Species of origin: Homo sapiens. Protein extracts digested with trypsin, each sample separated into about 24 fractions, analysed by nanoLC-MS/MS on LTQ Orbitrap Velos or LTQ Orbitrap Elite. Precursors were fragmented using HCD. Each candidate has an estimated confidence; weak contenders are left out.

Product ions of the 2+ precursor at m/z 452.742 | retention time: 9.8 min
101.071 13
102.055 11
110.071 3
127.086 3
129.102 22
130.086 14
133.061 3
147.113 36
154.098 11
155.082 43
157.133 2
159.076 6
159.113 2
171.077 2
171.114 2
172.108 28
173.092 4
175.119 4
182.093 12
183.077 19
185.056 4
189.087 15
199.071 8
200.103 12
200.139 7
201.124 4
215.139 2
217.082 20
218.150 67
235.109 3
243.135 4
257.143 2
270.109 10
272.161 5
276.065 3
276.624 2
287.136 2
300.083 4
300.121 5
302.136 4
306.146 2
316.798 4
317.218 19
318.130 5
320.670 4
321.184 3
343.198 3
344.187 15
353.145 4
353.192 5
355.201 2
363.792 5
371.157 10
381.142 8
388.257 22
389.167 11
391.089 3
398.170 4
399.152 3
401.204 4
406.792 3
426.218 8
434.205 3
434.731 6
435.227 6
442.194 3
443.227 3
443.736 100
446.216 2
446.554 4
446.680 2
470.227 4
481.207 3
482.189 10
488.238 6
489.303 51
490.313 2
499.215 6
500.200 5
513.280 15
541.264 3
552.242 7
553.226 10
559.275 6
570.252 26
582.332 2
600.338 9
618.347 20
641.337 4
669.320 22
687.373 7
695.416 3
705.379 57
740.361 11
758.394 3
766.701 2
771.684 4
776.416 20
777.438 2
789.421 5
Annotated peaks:
ion	m/z
y1	147.113
y2	218.150
y3	317.218
y4	388.257
y5	489.303
y6	618.347
y7	705.379
y7++	353.192
y8	776.416
b2	200.103
b3	287.136
y1-H2O	129.102
y1-NH3	130.086
y2-H2O	200.139
y2-NH3	201.124
y6-H2O	600.338
y7-H2O	687.373
y7-H2O++	344.187
b2-H2O	182.093
b2-NH3	183.077
b3-NH3	270.109
b4-H2O	398.170
b4-NH3	399.152
b5-H2O	499.215
b5-NH3	500.200
b6-H2O	570.252
b7-H2O	669.320
b8-H2O	740.361
a1	101.071
a2	172.108
p-H2O++	443.736
int. TA-H2O	155.082
int. AS	159.076
int. AV	171.114
int. TA	173.092
int. SE-CO	189.087
int. SE-H2O	199.071
int. SE	217.082
int. TAV	272.161
int. SET-H2O	300.121
int. ETA	302.136
int. SET	318.130
int. TAVA	343.198
int. ASET	389.167
int. ETAV	401.204
imm. E	102.055
Peptide call: QASETAVAK 99%
PTMs: none
Formula: C37H65N11O15
Explained intensity: 77%
Cleavages seen: 8 of 8
Protein: ATP-citrate synthase (ACLY, P53396)
Location: 767-775
Observed mass: 903.469 Da
Order taken from the database: none